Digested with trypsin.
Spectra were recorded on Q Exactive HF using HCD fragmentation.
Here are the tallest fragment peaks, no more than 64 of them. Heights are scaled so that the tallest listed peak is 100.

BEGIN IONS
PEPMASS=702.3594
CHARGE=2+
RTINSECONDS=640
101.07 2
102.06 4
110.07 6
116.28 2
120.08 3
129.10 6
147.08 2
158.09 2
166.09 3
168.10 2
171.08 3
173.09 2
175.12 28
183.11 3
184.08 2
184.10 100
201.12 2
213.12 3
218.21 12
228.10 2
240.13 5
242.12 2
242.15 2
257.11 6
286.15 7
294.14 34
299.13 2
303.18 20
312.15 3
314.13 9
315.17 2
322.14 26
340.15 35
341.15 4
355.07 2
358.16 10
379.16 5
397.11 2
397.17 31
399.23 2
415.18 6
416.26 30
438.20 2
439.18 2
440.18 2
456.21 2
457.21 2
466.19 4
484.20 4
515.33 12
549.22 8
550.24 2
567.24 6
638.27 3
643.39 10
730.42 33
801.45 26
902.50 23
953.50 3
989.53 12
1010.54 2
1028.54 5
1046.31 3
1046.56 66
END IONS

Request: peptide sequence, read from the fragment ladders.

Neutral precursor mass: 1402.704 Da, from m/z 702.3594 at charge 2+.

y series (read from the C-terminus; start 19.018, water plus a proton):
y1 175.12: +156.10 = R
y2 303.18: +128.06 = Q
y3 416.26: +113.08 = L/I
y4 515.33: +99.07 = V
y5 643.39: +128.06 = Q
y6 730.42: +87.03 = S
y7 801.45: +71.03 = A
y8 902.50: +101.05 = T
y9 989.53: +87.03 = S
y10 1046.56: +57.03 = G
Taking the last y ion from MH+ leaves 357.15 = a gap, left open

b fragments, read from the N-terminus, starting with one proton (1.007):
b? 358.16: +357.15 = a gap, left open
b? 415.18: +57.02 = G

Combined: {357.15}GSTASQVLQR. These steps give only the mass of each gap. Read L as L or I.

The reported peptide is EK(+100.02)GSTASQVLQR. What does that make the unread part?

357.15 Da is EK(+100.02), whose residues add up to 357.154.
Whole peptide: calculated 1402.705 Da, measured 1402.704.

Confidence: confident
Labelled peaks: y10 at 1046.56 | b2-18 at 340.15 | y6 at 730.42 | b3-18 at 397.17 | y3 at 416.26 | y1 at 175.12 | y7 at 801.45 | y8 at 902.50 | y2 at 303.18 | y9 at 989.53 | y4 at 515.33 | b2 at 358.16 | y5 at 643.39 | y2-17 at 286.15 | b3 at 415.18 | y10-18 at 1028.54 | b4-18 at 484.20 | a1 at 102.06 | Imm-Q at 101.07 | y3-17 at 399.23 | y1-17 at 158.09 | int(TA) at 173.09 | int(LQ) at 242.15 | int(SQV) at 315.17